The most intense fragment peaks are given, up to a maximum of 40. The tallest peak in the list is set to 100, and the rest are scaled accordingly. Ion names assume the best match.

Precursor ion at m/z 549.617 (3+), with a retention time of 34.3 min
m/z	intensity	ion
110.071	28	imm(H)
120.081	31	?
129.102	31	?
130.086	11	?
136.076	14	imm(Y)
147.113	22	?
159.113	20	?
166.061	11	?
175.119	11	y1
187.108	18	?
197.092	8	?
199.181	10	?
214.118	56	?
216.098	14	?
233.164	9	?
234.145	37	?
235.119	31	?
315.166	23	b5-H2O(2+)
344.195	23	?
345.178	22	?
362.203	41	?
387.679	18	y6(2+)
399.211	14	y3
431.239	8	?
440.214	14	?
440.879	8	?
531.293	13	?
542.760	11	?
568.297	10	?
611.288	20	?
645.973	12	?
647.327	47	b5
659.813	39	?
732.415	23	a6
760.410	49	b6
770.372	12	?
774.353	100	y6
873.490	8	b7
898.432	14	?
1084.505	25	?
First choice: NRYVNILPYDHSR
Probability: 90%
Modifications: none; Bonds covered: 5 of 12; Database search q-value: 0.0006; Measured neutral mass: 1645.829 Da; Order taken from the database: N1-N5, P8-D10, H11-S12

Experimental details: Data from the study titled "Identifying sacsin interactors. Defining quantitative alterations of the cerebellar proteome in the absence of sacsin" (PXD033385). Organisms in this study: Homo sapiens and Mus musculus. Protease for the digest: trypsin. Fragmentation: HCD.